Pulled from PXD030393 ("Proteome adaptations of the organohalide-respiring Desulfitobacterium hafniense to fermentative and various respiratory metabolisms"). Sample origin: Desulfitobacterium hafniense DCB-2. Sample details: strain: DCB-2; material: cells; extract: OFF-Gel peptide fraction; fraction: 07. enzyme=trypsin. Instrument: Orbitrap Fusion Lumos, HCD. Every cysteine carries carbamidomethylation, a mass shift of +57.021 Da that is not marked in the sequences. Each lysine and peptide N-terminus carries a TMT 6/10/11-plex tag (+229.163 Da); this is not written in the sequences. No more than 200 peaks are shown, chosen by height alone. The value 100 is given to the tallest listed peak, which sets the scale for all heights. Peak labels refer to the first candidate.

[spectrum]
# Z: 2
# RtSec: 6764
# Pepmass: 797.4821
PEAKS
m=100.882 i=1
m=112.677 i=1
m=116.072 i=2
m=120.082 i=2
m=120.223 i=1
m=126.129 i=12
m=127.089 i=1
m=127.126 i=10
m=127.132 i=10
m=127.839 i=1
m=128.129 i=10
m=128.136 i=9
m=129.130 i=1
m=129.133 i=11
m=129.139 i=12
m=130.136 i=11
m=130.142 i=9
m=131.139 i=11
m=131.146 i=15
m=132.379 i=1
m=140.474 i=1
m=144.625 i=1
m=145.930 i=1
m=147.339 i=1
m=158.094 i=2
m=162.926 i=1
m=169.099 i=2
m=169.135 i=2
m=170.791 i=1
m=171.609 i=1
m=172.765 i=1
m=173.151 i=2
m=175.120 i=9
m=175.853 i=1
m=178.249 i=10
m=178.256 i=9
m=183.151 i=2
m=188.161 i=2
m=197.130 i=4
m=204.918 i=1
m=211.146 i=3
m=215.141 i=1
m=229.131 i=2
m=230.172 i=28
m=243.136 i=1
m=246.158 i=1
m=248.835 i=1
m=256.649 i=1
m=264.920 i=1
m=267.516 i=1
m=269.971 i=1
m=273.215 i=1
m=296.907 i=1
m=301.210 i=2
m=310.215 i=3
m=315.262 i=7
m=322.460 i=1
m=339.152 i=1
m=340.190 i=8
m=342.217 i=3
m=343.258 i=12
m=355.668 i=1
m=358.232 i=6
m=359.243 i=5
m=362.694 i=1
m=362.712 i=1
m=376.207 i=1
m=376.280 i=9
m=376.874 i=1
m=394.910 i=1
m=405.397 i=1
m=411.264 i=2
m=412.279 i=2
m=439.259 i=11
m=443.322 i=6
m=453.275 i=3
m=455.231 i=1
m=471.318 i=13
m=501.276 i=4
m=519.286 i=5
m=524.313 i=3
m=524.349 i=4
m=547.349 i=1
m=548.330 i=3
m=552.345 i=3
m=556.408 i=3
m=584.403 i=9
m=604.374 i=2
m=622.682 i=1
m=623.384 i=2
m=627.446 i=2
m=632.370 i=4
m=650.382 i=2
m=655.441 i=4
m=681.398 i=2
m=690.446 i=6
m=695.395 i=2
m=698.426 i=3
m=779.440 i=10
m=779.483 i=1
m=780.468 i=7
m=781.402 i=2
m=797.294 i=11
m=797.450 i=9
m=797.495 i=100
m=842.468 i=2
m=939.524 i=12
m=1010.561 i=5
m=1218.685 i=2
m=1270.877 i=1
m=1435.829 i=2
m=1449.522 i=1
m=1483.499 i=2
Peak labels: 376.280 y1 +K, 548.330 y3 +GD, 695.395 y4 +F, 842.468 y5 +F, 939.524 y6 +P, 1010.561 y7 +A, 301.210 b1 +A, 358.232 b2 +G, 471.318 b3 +L, 584.403 b4 +I, 655.441 b5 +A, 1218.685 b10, 273.215 a1, 443.322 a3, 556.408 a4, 627.446 a5, 120.082 F immonium, 230.172 whole tag, 126.129 reporter, 127.126 reporter, 127.132 reporter, 128.129 reporter, 128.136 reporter, 129.130 reporter, 129.133 reporter, 129.139 reporter, 130.136 reporter, 130.142 reporter, 131.139 reporter, 131.146 reporter
Match: AGLIAPFFGDK - very strong, 99%
Chemical formula: C71[13C]8H122N14[15N]2O18; Error: +10.3 ppm; Matched intensity: 41%; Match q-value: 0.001